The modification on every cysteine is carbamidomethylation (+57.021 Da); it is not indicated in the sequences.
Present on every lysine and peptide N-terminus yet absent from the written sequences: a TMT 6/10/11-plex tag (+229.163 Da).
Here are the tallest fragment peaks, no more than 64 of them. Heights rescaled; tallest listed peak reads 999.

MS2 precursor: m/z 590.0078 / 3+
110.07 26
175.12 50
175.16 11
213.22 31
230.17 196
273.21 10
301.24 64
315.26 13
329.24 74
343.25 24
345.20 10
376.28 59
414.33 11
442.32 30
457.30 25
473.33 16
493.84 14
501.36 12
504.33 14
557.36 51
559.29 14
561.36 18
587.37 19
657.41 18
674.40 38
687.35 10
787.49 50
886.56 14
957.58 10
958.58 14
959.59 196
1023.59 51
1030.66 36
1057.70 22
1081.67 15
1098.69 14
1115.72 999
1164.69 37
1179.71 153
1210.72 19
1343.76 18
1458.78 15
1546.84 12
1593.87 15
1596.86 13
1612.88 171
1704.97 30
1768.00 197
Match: QAEEIGEKLHR, probability 90%
PTMs: only the fixed ones; Calculated mass: 1767.0045 Da; Mass error: -1.6 ppm; Backbone bonds with an ion: 4 of 10; Protein: Plectin (PLEC, Q15149); Residues: 2546-2556; Taxon: Homo sapiens; Neutral mass: 1767.002 Da; Stretches of unproven order: Q1-E3, I5-K8, L9-H10
Fragment assignments:
* 110.07 = Imm-H
* 175.12 = y1
* 230.17 = tag ion
* 687.35 = b4
* 1081.67 = y7
* 1210.72 = y8
* 1343.76 = b8
* 1768.00 = precursor

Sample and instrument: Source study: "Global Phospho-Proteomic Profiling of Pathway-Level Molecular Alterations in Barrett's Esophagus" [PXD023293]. The sample under study is from Homo sapiens. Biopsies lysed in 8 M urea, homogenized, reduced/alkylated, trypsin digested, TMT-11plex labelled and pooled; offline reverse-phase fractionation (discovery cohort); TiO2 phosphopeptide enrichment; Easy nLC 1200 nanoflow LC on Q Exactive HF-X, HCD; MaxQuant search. Conditions of this sample: material: esophageal biopsy; multiplexed: Barrett's esophagus, paired adjacent normal and non-Barrett's control biopsies. Enzyme used for proteolysis: trypsin. The instrument in this experiment was Q Exactive HF-X. Fragments with a clear isotope pattern were recalculated as singly charged ions.